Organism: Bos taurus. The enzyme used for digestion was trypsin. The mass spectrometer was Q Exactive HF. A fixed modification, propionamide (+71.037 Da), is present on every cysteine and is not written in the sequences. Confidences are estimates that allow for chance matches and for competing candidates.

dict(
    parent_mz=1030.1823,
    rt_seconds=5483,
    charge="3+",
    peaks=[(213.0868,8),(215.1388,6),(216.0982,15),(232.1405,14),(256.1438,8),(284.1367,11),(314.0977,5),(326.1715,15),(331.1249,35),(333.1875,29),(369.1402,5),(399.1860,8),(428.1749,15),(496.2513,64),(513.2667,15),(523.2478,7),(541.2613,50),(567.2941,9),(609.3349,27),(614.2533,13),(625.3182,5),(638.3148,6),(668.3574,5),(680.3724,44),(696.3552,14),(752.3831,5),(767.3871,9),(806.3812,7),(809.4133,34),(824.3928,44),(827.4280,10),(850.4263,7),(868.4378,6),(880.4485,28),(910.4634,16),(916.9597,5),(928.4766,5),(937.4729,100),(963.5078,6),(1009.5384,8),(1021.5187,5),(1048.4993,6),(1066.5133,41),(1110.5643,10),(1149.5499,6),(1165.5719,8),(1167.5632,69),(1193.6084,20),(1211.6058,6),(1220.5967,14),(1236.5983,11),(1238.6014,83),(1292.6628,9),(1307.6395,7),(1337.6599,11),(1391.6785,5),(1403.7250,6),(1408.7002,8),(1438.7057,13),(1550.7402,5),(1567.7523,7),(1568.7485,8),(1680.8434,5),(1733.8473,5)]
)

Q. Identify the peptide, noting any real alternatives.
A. SQDPLPWPMLAATLETVATEGAEALYTGR (almost certain, 99%)

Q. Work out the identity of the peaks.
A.
| m/z | ion |
|---|---|
| 213.0868 | DP internal |
| 215.1388 | TL internal |
| 216.0982 | b2 |
| 232.1405 | y2 |
| 256.1438 | PW-CO internal |
| 284.1367 | PW internal |
| 314.0977 | b3-NH3 |
| 326.1715 | DPL internal |
| 331.1249 | b3 |
| 333.1875 | y3 |
| 428.1749 | b4 |
| 496.2513 | y4 |
| 513.2667 | a5 |
| 523.2478 | b5-H2O |
| 541.2613 | b5 |
| 609.3349 | y5 |
| 625.3182 | PWPML internal |
| 638.3148 | b6 |
| 680.3724 | y6 |
| 696.3552 | PWPMLA internal |
| 806.3812 | b7-H2O |
| 809.4133 | y7 |
| 824.3928 | b7 |
| 880.4485 | y8 |
| 937.4729 | y9 |
| 1048.4993 | y10-H2O |
| 1066.5133 | y10 |
| 1149.5499 | y11-H2O |
| 1165.5719 | b10 |
| 1167.5632 | y11 |
| 1220.5967 | y12-H2O |
| 1236.5983 | b11 |
| 1238.6014 | y12 |
| 1307.6395 | b12 |
| 1337.6599 | y13 |
| 1408.7002 | b13 |
| 1438.7057 | y14 |
| 1550.7402 | y15-NH3 |
| 1567.7523 | y15 |
| 1568.7485 | y15 M+1 |
| 1680.8434 | y16 |
| 1733.8473 | b16-H2O |

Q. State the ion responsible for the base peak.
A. m/z 937.4729: y9, the last 9 residues (GAEALYTGR), charge 1+.

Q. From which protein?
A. Glutathione hydrolase 5 proenzyme (GGT5, A0AAA9TEN6), residues 211 to 239.